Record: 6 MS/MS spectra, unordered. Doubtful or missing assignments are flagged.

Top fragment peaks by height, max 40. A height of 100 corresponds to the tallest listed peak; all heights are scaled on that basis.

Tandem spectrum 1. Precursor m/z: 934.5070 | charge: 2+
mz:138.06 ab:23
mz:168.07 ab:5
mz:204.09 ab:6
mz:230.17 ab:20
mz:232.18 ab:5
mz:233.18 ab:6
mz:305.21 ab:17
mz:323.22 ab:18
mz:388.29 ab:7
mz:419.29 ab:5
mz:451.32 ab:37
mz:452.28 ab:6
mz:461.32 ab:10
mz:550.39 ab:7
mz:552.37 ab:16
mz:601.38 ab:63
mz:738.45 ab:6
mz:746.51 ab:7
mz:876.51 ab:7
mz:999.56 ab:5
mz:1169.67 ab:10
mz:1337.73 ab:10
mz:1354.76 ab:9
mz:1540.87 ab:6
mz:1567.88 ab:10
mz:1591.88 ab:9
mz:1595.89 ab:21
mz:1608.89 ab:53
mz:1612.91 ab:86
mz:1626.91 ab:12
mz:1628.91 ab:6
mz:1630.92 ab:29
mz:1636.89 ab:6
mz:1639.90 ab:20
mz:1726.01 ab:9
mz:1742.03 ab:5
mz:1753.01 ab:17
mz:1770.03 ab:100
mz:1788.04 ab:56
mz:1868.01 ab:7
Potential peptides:
  (tmtpro)-RGT(ph)GINFWTK(tmtpro): 0.99
PTMs: a TMTpro tag on the N-terminus, phosphorylation on T3 and a TMTpro tag on K10; Theoretical neutral mass: 1867.0003 Da
Marked peaks:
mz:138.06 ab:23 ion:unassigned
mz:168.07 ab:5 ion:unassigned
mz:204.09 ab:6 ion:unassigned
mz:230.17 ab:20 ion:unassigned
mz:232.18 ab:5 ion:unassigned
mz:233.18 ab:6 ion:unassigned
mz:305.21 ab:17 ion:intact tag
mz:323.22 ab:18 ion:unassigned
mz:388.29 ab:7 ion:unassigned
mz:419.29 ab:5 ion:unassigned
mz:451.32 ab:37 ion:y1
mz:452.28 ab:6 ion:unassigned
mz:461.32 ab:10 ion:b1
mz:550.39 ab:7 ion:unassigned
mz:552.37 ab:16 ion:y2
mz:601.38 ab:63 ion:b3-H3PO4
mz:738.45 ab:6 ion:y3
mz:746.51 ab:7 ion:unassigned
mz:876.51 ab:7 ion:unassigned
mz:999.56 ab:5 ion:y5
mz:1169.67 ab:10 ion:y7
mz:1337.73 ab:10 ion:unassigned
mz:1354.76 ab:9 ion:unassigned
mz:1540.87 ab:6 ion:unassigned
mz:1567.88 ab:10 ion:unassigned
mz:1591.88 ab:9 ion:unassigned
mz:1595.89 ab:21 ion:unassigned
mz:1608.89 ab:53 ion:unassigned
mz:1612.91 ab:86 ion:unassigned
mz:1626.91 ab:12 ion:unassigned
mz:1628.91 ab:6 ion:unassigned
mz:1630.92 ab:29 ion:unassigned
mz:1636.89 ab:6 ion:unassigned
mz:1639.90 ab:20 ion:unassigned
mz:1726.01 ab:9 ion:unassigned
mz:1742.03 ab:5 ion:unassigned
mz:1753.01 ab:17 ion:unassigned
mz:1770.03 ab:100 ion:unassigned
mz:1788.04 ab:56 ion:unassigned
mz:1868.01 ab:7 ion:precursor

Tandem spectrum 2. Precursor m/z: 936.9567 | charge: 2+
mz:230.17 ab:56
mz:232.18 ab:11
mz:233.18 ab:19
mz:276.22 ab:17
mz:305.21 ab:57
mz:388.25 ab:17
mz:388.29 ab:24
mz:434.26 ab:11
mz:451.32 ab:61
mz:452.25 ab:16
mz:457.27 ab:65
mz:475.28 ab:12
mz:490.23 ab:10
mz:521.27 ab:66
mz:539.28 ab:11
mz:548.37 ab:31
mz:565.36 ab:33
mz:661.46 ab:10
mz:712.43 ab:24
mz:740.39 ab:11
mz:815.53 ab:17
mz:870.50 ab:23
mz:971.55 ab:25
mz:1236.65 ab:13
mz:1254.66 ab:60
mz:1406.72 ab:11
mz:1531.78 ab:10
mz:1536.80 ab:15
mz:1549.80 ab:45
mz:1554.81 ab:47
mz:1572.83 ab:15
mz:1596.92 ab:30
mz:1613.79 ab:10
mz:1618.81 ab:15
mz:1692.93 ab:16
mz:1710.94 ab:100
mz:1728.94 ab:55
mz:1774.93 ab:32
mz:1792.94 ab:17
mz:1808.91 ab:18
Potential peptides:
  (tmtpro)-M(ox)S(ph)PGETASFNK(tmtpro): 0.99
PTMs: a TMTpro tag on the N-terminus, oxidation on M1, phosphorylation on S2 and a TMTpro tag on K11; Theoretical neutral mass: 1871.8986 Da
Marked peaks:
mz:230.17 ab:56 ion:unassigned
mz:232.18 ab:11 ion:unassigned
mz:233.18 ab:19 ion:unassigned
mz:276.22 ab:17 ion:unassigned
mz:305.21 ab:57 ion:intact tag
mz:388.25 ab:17 ion:unassigned
mz:388.29 ab:24 ion:unassigned
mz:434.26 ab:11 ion:unassigned
mz:451.32 ab:61 ion:y1
mz:452.25 ab:16 ion:b1
mz:457.27 ab:65 ion:unassigned
mz:475.28 ab:12 ion:unassigned
mz:490.23 ab:10 ion:unassigned
mz:521.27 ab:66 ion:b2-H3PO4
mz:539.28 ab:11 ion:unassigned
mz:548.37 ab:31 ion:unassigned
mz:565.36 ab:33 ion:y2
mz:661.46 ab:10 ion:unassigned
mz:712.43 ab:24 ion:y3
mz:740.39 ab:11 ion:unassigned
mz:815.53 ab:17 ion:unassigned
mz:870.50 ab:23 ion:y5
mz:971.55 ab:25 ion:y6
mz:1236.65 ab:13 ion:y9-H2O
mz:1254.66 ab:60 ion:y9
mz:1406.72 ab:11 ion:unassigned
mz:1531.78 ab:10 ion:unassigned
mz:1536.80 ab:15 ion:unassigned
mz:1549.80 ab:45 ion:unassigned
mz:1554.81 ab:47 ion:unassigned
mz:1572.83 ab:15 ion:unassigned
mz:1596.92 ab:30 ion:unassigned
mz:1613.79 ab:10 ion:unassigned
mz:1618.81 ab:15 ion:unassigned
mz:1692.93 ab:16 ion:unassigned
mz:1710.94 ab:100 ion:unassigned
mz:1728.94 ab:55 ion:unassigned
mz:1774.93 ab:32 ion:unassigned
mz:1792.94 ab:17 ion:unassigned
mz:1808.91 ab:18 ion:unassigned

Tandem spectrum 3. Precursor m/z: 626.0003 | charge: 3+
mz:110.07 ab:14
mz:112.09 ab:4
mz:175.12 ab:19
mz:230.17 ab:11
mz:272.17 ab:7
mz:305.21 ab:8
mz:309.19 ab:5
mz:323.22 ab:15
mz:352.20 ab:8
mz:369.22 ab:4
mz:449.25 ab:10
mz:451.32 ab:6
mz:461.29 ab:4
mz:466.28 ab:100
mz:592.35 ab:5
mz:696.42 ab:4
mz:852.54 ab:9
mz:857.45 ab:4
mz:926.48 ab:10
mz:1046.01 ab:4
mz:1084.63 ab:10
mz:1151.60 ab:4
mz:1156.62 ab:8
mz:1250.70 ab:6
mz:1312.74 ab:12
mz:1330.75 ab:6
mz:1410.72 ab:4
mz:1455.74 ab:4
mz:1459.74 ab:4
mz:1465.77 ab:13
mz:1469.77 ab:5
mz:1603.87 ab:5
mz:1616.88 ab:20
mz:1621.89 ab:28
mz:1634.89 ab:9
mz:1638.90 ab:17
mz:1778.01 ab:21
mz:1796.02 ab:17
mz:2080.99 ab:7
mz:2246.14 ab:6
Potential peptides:
  (tmtpro)-K(tmtpro)DS(ph)YVEPPPR: 0.99
PTMs: a TMTpro tag on the N-terminus, a TMTpro tag on K1 and phosphorylation on S3; Theoretical neutral mass: 1874.9789 Da
Marked peaks:
mz:110.07 ab:14 ion:unassigned
mz:112.09 ab:4 ion:Imm-R-NH3
mz:175.12 ab:19 ion:y1
mz:230.17 ab:11 ion:unassigned
mz:272.17 ab:7 ion:y2
mz:305.21 ab:8 ion:intact tag
mz:309.19 ab:5 ion:unassigned
mz:323.22 ab:15 ion:unassigned
mz:352.20 ab:8 ion:y3-NH3
mz:369.22 ab:4 ion:y3
mz:449.25 ab:10 ion:y4-NH3
mz:451.32 ab:6 ion:unassigned
mz:461.29 ab:4 ion:b3-H3PO4²⁺
mz:466.28 ab:100 ion:y4
mz:592.35 ab:5 ion:b5-H3PO4²⁺
mz:696.42 ab:4 ion:unassigned
mz:852.54 ab:9 ion:b2
mz:857.45 ab:4 ion:y7
mz:926.48 ab:10 ion:y8-H3PO4
mz:1046.01 ab:4 ion:unassigned
mz:1084.63 ab:10 ion:b4-H3PO4
mz:1151.60 ab:4 ion:unassigned
mz:1156.62 ab:8 ion:unassigned
mz:1250.70 ab:6 ion:unassigned
mz:1312.74 ab:12 ion:b6-H3PO4
mz:1330.75 ab:6 ion:unassigned
mz:1410.72 ab:4 ion:b6
mz:1455.74 ab:4 ion:unassigned
mz:1459.74 ab:4 ion:unassigned
mz:1465.77 ab:13 ion:unassigned
mz:1469.77 ab:5 ion:unassigned
mz:1603.87 ab:5 ion:unassigned
mz:1616.88 ab:20 ion:unassigned
mz:1621.89 ab:28 ion:unassigned
mz:1634.89 ab:9 ion:unassigned
mz:1638.90 ab:17 ion:unassigned
mz:1778.01 ab:21 ion:unassigned
mz:1796.02 ab:17 ion:unassigned
mz:2080.99 ab:7 ion:unassigned
mz:2246.14 ab:6 ion:unassigned

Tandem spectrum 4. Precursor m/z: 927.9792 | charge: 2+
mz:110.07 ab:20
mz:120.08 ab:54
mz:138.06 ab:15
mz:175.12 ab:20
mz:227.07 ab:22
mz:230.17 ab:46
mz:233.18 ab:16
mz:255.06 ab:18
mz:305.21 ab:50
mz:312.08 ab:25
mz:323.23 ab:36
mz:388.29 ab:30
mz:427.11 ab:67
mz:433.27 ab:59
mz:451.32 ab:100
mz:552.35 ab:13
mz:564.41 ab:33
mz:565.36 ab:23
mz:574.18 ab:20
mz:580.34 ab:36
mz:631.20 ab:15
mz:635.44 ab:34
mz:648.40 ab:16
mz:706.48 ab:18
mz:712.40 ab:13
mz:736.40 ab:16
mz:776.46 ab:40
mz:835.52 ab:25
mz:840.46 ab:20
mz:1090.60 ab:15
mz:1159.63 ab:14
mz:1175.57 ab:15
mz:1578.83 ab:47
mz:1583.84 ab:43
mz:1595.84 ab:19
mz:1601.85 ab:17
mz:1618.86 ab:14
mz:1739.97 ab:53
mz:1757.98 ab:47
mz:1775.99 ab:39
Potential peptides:
  (tmtpro)-QFSS(ph)ADEAALK(tmtpro): 0.65
  (tmtpro)-QFS(ph)SADEAALK(tmtpro): 0.30
Marked peaks under the best match:
mz:110.07 ab:20 ion:unassigned
mz:120.08 ab:54 ion:Imm-F
mz:138.06 ab:15 ion:unassigned
mz:175.12 ab:20 ion:unassigned
mz:227.07 ab:22 ion:unassigned
mz:230.17 ab:46 ion:unassigned
mz:233.18 ab:16 ion:unassigned
mz:255.06 ab:18 ion:unassigned
mz:305.21 ab:50 ion:intact tag
mz:312.08 ab:25 ion:unassigned
mz:323.23 ab:36 ion:unassigned
mz:388.29 ab:30 ion:unassigned
mz:427.11 ab:67 ion:unassigned
mz:433.27 ab:59 ion:b1
mz:451.32 ab:100 ion:y1
mz:552.35 ab:13 ion:a2
mz:564.41 ab:33 ion:y2
mz:565.36 ab:23 ion:unassigned
mz:574.18 ab:20 ion:unassigned
mz:580.34 ab:36 ion:b2
mz:631.20 ab:15 ion:unassigned
mz:635.44 ab:34 ion:y3
mz:648.40 ab:16 ion:unassigned
mz:706.48 ab:18 ion:y4
mz:712.40 ab:13 ion:unassigned
mz:736.40 ab:16 ion:b4-H3PO4
mz:776.46 ab:40 ion:unassigned
mz:835.52 ab:25 ion:y5
mz:840.46 ab:20 ion:unassigned
mz:1090.60 ab:15 ion:unassigned
mz:1159.63 ab:14 ion:unassigned
mz:1175.57 ab:15 ion:unassigned
mz:1578.83 ab:47 ion:unassigned
mz:1583.84 ab:43 ion:unassigned
mz:1595.84 ab:19 ion:unassigned
mz:1601.85 ab:17 ion:unassigned
mz:1618.86 ab:14 ion:unassigned
mz:1739.97 ab:53 ion:unassigned
mz:1757.98 ab:47 ion:unassigned
mz:1775.99 ab:39 ion:unassigned

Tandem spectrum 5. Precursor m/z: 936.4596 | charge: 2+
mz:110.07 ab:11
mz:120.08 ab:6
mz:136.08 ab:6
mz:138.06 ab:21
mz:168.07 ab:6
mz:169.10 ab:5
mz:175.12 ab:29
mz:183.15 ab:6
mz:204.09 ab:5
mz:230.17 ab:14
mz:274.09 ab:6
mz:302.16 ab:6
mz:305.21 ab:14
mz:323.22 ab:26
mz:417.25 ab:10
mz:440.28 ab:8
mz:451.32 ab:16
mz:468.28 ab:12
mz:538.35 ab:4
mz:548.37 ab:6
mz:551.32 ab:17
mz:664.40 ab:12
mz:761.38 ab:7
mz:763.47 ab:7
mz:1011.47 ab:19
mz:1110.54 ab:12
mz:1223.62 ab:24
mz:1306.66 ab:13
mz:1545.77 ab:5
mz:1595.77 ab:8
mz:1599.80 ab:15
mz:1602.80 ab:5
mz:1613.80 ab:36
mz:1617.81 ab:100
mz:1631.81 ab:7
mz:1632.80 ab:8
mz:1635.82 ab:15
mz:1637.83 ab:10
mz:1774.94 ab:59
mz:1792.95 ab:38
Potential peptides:
  (tmtpro)-YT(ph)LVSYGTGELER: 0.99
PTMs: a TMTpro tag on the N-terminus and phosphorylation on T2; Theoretical neutral mass: 1870.9039 Da
Marked peaks:
mz:110.07 ab:11 ion:unassigned
mz:120.08 ab:6 ion:unassigned
mz:136.08 ab:6 ion:Imm-Y
mz:138.06 ab:21 ion:unassigned
mz:168.07 ab:6 ion:unassigned
mz:169.10 ab:5 ion:unassigned
mz:175.12 ab:29 ion:y1
mz:183.15 ab:6 ion:unassigned
mz:204.09 ab:5 ion:unassigned
mz:230.17 ab:14 ion:unassigned
mz:274.09 ab:6 ion:unassigned
mz:302.16 ab:6 ion:unassigned
mz:305.21 ab:14 ion:intact tag
mz:323.22 ab:26 ion:unassigned
mz:417.25 ab:10 ion:y3
mz:440.28 ab:8 ion:a1
mz:451.32 ab:16 ion:unassigned
mz:468.28 ab:12 ion:b1
mz:538.35 ab:4 ion:unassigned
mz:548.37 ab:6 ion:unassigned
mz:551.32 ab:17 ion:b2-H3PO4
mz:664.40 ab:12 ion:b3-H3PO4
mz:761.38 ab:7 ion:y7
mz:763.47 ab:7 ion:b4-H3PO4
mz:1011.47 ab:19 ion:y9
mz:1110.54 ab:12 ion:y10
mz:1223.62 ab:24 ion:y11
mz:1306.66 ab:13 ion:y12-H3PO4
mz:1545.77 ab:5 ion:unassigned
mz:1595.77 ab:8 ion:unassigned
mz:1599.80 ab:15 ion:unassigned
mz:1602.80 ab:5 ion:unassigned
mz:1613.80 ab:36 ion:unassigned
mz:1617.81 ab:100 ion:unassigned
mz:1631.81 ab:7 ion:unassigned
mz:1632.80 ab:8 ion:unassigned
mz:1635.82 ab:15 ion:unassigned
mz:1637.83 ab:10 ion:unassigned
mz:1774.94 ab:59 ion:unassigned
mz:1792.95 ab:38 ion:unassigned

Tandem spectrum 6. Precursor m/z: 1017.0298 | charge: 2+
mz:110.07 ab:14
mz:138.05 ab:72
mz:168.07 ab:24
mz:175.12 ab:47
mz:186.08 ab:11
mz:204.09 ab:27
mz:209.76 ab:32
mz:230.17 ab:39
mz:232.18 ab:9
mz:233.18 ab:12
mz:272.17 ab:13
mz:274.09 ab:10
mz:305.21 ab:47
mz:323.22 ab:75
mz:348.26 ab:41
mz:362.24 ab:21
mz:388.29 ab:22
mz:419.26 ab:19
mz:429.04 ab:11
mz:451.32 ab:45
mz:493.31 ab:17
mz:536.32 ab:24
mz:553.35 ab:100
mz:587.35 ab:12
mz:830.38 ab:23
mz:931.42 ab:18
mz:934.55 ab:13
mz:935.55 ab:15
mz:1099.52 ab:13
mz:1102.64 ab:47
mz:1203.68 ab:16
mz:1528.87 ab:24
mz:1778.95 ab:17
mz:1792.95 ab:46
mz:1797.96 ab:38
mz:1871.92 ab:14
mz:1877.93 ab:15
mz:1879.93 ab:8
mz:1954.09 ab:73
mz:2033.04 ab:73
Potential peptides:
  (tmtpro)-GGPAY(ph)TPAGPQVPPLAR: 0.99
PTMs: a TMTpro tag on the N-terminus and phosphorylation on Y5; Theoretical neutral mass: 2032.0468 Da
Marked peaks:
mz:110.07 ab:14 ion:unassigned
mz:138.05 ab:72 ion:unassigned
mz:168.07 ab:24 ion:unassigned
mz:175.12 ab:47 ion:y1
mz:186.08 ab:11 ion:unassigned
mz:204.09 ab:27 ion:unassigned
mz:209.76 ab:32 ion:unassigned
mz:230.17 ab:39 ion:unassigned
mz:232.18 ab:9 ion:unassigned
mz:233.18 ab:12 ion:unassigned
mz:272.17 ab:13 ion:unassigned
mz:274.09 ab:10 ion:unassigned
mz:305.21 ab:47 ion:intact tag
mz:323.22 ab:75 ion:unassigned
mz:348.26 ab:41 ion:unassigned
mz:362.24 ab:21 ion:b1
mz:388.29 ab:22 ion:unassigned
mz:419.26 ab:19 ion:b2
mz:429.04 ab:11 ion:unassigned
mz:451.32 ab:45 ion:unassigned
mz:493.31 ab:17 ion:unassigned
mz:536.32 ab:24 ion:y5-NH3
mz:553.35 ab:100 ion:y5
mz:587.35 ab:12 ion:b4
mz:830.38 ab:23 ion:b5
mz:931.42 ab:18 ion:b6
mz:934.55 ab:13 ion:y9
mz:935.55 ab:15 ion:y9 isotope
mz:1099.52 ab:13 ion:b8
mz:1102.64 ab:47 ion:y11
mz:1203.68 ab:16 ion:y12
mz:1528.87 ab:24 ion:unassigned
mz:1778.95 ab:17 ion:unassigned
mz:1792.95 ab:46 ion:unassigned
mz:1797.96 ab:38 ion:unassigned
mz:1871.92 ab:14 ion:unassigned
mz:1877.93 ab:15 ion:unassigned
mz:1879.93 ab:8 ion:unassigned
mz:1954.09 ab:73 ion:unassigned
mz:2033.04 ab:73 ion:precursor

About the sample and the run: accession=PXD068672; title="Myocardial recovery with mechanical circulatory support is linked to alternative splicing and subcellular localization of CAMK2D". The sample was prepared from Homo sapiens. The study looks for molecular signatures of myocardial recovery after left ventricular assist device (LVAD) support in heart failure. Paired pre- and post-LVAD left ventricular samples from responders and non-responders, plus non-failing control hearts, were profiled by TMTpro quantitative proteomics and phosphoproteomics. SP3 digestion with Lys-C/trypsin, serial TiO2 then Fe-NTA phosphopeptide enrichment, TMTpro labelling, high-pH reversed-phase fractionation into 12 fractions, nanoLC C18 on Q Exactive HF-X, MS2 by HCD. Protein cleavage by trypsin. Spectrometer: Q Exactive HF-X. Fragment m/z values are singly charged equivalents where a charge could be assigned, and as recorded otherwise.